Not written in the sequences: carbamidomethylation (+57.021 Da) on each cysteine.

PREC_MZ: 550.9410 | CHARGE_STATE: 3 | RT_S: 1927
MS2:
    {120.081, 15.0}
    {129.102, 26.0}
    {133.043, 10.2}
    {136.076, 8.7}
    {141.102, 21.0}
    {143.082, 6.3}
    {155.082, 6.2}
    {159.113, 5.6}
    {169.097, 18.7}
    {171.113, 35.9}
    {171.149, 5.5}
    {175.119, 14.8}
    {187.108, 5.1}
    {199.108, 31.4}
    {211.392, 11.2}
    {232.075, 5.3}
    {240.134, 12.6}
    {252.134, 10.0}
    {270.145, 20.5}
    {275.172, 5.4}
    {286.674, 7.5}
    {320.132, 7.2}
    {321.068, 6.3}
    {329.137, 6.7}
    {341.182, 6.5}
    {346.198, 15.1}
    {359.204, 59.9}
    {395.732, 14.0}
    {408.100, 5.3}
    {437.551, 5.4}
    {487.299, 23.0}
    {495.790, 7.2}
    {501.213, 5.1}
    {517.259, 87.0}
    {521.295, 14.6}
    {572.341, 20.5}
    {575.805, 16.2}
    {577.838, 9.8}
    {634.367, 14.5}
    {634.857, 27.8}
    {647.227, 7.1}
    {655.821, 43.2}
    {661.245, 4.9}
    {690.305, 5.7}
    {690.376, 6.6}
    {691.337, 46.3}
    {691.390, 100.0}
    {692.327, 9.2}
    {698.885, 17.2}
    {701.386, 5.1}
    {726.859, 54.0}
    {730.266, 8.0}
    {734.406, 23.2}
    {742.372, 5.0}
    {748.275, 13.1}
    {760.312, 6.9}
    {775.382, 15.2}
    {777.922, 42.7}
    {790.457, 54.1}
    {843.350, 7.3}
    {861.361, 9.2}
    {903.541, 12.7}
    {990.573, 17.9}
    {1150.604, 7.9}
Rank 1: TPAACCSLVGFKPSR
How sure: 99%
Modifications: only the fixed ones
Formula: C70H115N21O21S2
Calculated monoisotopic mass: 1649.8018 Da
Cleavages seen: 13 of 14
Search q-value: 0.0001
Protein match: Putative amidase (sll0828, Q55424)
Taxon: Synechocystis sp.
Observed mass: 1649.801 Da
Order not shown by the fragments: P13-S14
Labelled peaks:
- 120.081: imm F
- 133.043: imm C(cam)
- 141.102: internal PA-CO
- 143.082: internal AA
- 169.097: internal PA
- 171.113: a(2)+
- 175.119: y(1)+
- 199.108: b(2)+
- 232.075: internal AC
- 240.134: internal PAA
- 252.134: b(3)-H2O+
- 270.145: b(3)+
- 321.068: internal CC
- 341.182: b(4)+
- 346.198: y(6)++
- 359.204: y(3)+
- 395.732: y(7)++
- 408.100: internal CCS
- 487.299: y(4)+
- 495.790: y(9)++
- 501.213: b(5)+
- 517.259: y(14)+++
- 575.805: y(10)++
- 634.367: y(5)+
- 647.227: internal PAACCS
- 655.821: y(11)++
- 661.245: b(6)+
- 691.337: y(12)++
- 691.390: y(6)+
- 726.859: y(13)++
- 730.266: b(7)-H2O+
- 748.275: b(7)+
- 775.382: y(14)++
- 790.457: y(7)+
- 843.350: b(8)-H2O+
- 861.361: b(8)+
- 903.541: y(8)+
- 990.573: y(9)+
- 1150.604: y(10)+

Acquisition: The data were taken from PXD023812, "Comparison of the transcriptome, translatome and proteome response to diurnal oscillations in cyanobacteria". The sample comes from Synechocystis sp. PCC 6803 substr. GT-I. Sample details: strain: PCC 6803 substrain GT-I; material: cells; medium: BG-11; setting: turbidostat photobioreactor, artificial day-night light regime, 7% CO2. The sample was digested using trypsin. Fragmentation by HCD; spectra measured on Q Exactive HF.